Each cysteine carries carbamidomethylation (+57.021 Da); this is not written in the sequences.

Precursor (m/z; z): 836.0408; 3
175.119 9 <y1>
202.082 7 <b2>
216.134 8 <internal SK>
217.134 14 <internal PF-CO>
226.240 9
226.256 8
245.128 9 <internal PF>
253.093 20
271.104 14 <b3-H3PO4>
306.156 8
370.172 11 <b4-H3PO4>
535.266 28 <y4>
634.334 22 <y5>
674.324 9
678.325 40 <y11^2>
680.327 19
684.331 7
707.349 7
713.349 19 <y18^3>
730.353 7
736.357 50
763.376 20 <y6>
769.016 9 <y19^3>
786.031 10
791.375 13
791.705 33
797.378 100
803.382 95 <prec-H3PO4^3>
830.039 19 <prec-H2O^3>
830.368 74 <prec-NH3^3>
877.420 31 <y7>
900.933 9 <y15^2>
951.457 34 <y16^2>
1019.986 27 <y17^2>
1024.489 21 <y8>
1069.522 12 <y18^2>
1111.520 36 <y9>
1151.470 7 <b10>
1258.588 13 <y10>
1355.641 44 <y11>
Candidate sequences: {"NSS[+79.9663]VHTETSKPFSFNEVSCIR": "80%", "NS[+79.9663]SVHTETSKPFSFNEVSCIR": "15%"}
Positional isomers that this scan does not fully resolve.
Neutral mass: 2505.101 Da

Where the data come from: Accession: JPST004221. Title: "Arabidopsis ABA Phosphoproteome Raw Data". Derived from Arabidopsis thaliana. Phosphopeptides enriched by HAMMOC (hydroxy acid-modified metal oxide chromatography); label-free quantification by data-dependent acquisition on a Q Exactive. Experimental condition: strain: Col-0; genotype: wild type; material: shoot; treatment: abscisic acid (ABA); dose: 50 µM; time: 90 min; extract: phosphopeptide enrichment (HAMMOC). Protein digestion was performed with trypsin. The spectra come from Q Exactive, and fragmentation was by HCD.